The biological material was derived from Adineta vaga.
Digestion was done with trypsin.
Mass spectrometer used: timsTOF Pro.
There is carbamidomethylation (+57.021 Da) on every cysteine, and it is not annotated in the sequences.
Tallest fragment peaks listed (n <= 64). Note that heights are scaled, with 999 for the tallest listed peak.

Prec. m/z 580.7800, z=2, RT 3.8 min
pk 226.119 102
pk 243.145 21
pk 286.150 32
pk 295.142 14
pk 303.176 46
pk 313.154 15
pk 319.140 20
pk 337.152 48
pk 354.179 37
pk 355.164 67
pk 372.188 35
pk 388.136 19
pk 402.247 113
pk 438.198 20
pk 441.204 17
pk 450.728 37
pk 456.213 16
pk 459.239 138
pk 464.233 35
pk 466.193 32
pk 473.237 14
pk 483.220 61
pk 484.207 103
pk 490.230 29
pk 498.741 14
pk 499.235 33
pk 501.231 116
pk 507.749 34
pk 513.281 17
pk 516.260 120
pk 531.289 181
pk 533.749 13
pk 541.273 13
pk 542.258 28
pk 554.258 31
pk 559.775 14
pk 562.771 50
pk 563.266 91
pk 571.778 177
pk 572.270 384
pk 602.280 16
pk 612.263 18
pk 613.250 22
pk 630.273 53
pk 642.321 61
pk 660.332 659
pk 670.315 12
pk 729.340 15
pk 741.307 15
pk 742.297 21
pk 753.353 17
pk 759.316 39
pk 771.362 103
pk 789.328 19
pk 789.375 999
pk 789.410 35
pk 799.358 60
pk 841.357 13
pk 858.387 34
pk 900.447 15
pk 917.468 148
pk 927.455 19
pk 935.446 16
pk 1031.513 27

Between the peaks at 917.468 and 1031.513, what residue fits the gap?
The gap equals 114.045 and corresponds to asparagine (N), which has a residue mass of 114.043.

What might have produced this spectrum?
{"[+42.0106]-SNKEEEVQR": "99%"}

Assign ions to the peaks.
243.145 is int(NK) | 286.150 is y2-NH3 | 303.176 is y2 | 354.179 is b3-H2O | 355.164 is b3-NH3 | 372.188 is b3 | 388.136 is int(EEE) | 402.247 is y3 | 450.728 is y7-NH3²⁺ | 459.239 is y7²⁺ | 473.237 is a4 | 483.220 is b4-H2O | 484.207 is b4-NH3 | 501.231 is b4 | 507.749 is y8-NH3²⁺ | 513.281 is y4-H2O | 516.260 is y8²⁺ | 531.289 is y4 | 571.778 is p-H2O²⁺ | 572.270 is p-NH3²⁺ | 602.280 is a5 | 612.263 is b5-H2O | 613.250 is b5-NH3 | 630.273 is b5 | 642.321 is y5-H2O | 660.332 is y5 | 741.307 is b6-H2O | 742.297 is b6-NH3 | 759.316 is b6 | 771.362 is y6-H2O | 789.375 is y6 | 841.357 is b7-NH3 | 858.387 is b7 | 900.447 is y7-NH3 | 917.468 is y7 | 1031.513 is y8

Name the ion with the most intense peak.
The peak at m/z 789.375 belongs to y6, i.e. the last 6 residues (EEEVQR), charge 1+.

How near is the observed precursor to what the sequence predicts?
Against the calculated m/z of 580.7807, the error is -1.3 ppm.